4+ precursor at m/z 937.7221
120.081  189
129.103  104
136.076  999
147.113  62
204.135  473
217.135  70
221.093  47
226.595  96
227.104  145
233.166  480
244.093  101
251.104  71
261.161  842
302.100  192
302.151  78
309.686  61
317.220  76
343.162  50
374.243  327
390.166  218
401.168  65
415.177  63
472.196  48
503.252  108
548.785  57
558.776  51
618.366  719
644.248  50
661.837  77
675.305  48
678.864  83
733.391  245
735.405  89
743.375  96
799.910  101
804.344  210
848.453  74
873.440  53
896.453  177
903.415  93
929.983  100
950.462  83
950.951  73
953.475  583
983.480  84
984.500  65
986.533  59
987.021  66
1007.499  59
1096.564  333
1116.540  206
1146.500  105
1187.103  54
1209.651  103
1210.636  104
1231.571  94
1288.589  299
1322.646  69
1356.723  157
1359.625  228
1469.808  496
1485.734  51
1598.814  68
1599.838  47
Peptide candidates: no reliable match
Neutral mass: 3746.859 Da

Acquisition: The sample comes from Arabidopsis thaliana. Conditions of this sample: strain: Col-0; genotype: wild type; treatment: 15N metabolic labelling. The peptides come from proteins digested with trypsin. MS/MS on Orbitrap Exploris 240, fragmentation by HCD.